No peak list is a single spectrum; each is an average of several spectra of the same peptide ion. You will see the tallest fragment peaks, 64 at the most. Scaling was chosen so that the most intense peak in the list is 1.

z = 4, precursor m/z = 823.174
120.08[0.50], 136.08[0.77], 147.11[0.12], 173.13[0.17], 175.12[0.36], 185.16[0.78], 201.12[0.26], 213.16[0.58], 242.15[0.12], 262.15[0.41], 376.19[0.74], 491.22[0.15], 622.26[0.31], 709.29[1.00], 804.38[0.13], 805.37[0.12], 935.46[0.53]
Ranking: {"LKVLYDAEISQIHQSVTDTNVILSMDNSR": "good, 90%"}
Modified residues: none
Molecular formula: C141H233N39O49S
Intensity explained: 88%
Backbone bonds with an ion: 7 of 28
From protein: Keratin, type II cytoskeletal 2 epidermal (KRT2, P35908)
Protein's organism: Homo sapiens
Order taken from the database: L1-V21
Explained peaks:
136.08 → immonium Y
173.13 → internal IS-CO
175.12 → y1
185.16 → internal VL-CO
201.12 → internal IS
213.16 → internal VL
242.15 → internal QI
262.15 → y2
376.19 → y3
491.22 → y4
622.26 → y5
709.29 → y6
935.46 → y8

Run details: Taxon: Homo sapiens. Peptides were fragmented with HCD.